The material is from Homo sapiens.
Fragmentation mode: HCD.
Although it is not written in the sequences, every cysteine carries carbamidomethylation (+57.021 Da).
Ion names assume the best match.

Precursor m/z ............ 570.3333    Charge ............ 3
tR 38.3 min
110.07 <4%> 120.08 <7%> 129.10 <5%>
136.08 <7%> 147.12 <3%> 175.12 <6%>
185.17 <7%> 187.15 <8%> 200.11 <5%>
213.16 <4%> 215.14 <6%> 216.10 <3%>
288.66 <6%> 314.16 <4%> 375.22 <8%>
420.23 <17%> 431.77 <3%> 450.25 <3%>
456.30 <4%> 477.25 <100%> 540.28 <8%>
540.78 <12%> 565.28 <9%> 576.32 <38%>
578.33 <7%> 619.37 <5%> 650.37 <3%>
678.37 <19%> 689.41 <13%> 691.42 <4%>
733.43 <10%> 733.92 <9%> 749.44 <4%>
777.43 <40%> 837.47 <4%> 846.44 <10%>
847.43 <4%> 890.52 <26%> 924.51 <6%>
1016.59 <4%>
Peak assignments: {"477.25": "y5+", "576.32": "y6+", "420.23": "y4+", "689.41": "y7+", "733.43": "y14++", "185.17": "internal IV-CO", "175.12": "y1+", "288.66": "y6++", "1016.59": "y10+", "110.07": "H immonium", "213.16": "internal IV"}
Peptide matches:
- DKAKIHDIVLVGGSTR [probable]
Modified residues: none | Bond coverage: 7 of 15 | Protein match: Heat shock 70 kDa protein 1-like (HSPA1L, P34931) | Protein's organism: Homo sapiens | Order not fixed by the main ion series: D1-K2, A3-H6, D7-V9, G13-T15